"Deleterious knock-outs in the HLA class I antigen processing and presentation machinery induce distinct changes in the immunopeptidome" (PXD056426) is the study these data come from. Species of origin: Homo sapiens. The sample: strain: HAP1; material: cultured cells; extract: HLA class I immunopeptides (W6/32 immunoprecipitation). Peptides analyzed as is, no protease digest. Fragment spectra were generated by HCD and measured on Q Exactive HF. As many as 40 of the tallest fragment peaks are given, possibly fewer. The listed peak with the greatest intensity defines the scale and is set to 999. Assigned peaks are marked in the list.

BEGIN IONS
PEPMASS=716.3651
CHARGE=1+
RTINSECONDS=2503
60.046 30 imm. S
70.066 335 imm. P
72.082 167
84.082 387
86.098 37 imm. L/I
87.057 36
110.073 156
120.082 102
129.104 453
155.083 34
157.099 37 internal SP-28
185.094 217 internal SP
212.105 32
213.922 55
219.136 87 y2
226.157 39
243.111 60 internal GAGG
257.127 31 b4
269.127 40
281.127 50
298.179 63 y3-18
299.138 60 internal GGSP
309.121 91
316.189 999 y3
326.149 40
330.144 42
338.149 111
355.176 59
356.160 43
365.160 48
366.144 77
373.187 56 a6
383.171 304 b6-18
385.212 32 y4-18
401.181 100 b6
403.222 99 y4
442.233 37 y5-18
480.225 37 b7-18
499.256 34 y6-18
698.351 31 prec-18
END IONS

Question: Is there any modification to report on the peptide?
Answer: No, there is none to report.

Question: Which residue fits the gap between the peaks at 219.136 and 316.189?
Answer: gap=97.053; residue=proline (P); residue mass=97.053

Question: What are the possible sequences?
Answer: AGAGGSPSL
Reliability: confident

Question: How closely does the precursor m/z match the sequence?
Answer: That is an error of +10.8 ppm, since the calculated m/z is 716.3573.

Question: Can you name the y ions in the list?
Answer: y2, y3 and y4.